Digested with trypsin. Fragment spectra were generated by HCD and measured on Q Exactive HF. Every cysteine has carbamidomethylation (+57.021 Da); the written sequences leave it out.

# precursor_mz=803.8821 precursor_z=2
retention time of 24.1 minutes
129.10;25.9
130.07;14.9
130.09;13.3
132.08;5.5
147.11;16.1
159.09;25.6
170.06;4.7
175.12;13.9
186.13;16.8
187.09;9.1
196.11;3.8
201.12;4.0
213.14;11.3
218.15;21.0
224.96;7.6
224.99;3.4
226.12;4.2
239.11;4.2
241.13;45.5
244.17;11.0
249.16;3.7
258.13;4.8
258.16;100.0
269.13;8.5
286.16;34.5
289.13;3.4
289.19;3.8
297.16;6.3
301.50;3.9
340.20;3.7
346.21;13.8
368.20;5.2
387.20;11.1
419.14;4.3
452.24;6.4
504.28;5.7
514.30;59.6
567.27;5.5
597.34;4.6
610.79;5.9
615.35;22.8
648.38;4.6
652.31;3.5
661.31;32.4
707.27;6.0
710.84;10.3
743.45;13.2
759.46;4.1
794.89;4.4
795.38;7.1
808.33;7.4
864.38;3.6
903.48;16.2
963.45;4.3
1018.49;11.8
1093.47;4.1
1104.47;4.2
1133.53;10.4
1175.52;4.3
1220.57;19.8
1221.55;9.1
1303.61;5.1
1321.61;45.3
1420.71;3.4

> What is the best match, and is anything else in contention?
{"WVTSDDCKTPAGAAK": "very strong"}

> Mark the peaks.
y1-H2O at 129.10, y1-NH3 at 130.09, y1 at 147.11, W immonium at 159.09, y2-NH3 at 201.12, y2 at 218.15, PAG internal at 226.12, a2 at 258.16, b2 at 286.16, CK internal at 289.13, y3 at 289.19, PAGA internal at 297.16, y4 at 346.21, PAGAA internal at 368.20, b3 at 387.20, TSDD internal at 419.14, y9(2+) at 452.24, y6 at 514.30, y11(2+) at 567.27, y7-H2O at 597.34, y12(2+) at 610.79, y7 at 615.35, y13-H2O(2+) at 652.31, y13(2+) at 661.31, y14(2+) at 710.84, y8 at 743.45, precursor-H2O(2+) at 794.89, precursor-NH3(2+) at 795.38, y9 at 903.48, y10 at 1018.49, b9 at 1093.47, y11 at 1133.53, y12 at 1220.57, y13-H2O at 1303.61, y13 at 1321.61

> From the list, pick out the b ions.
b2, b3 and b9.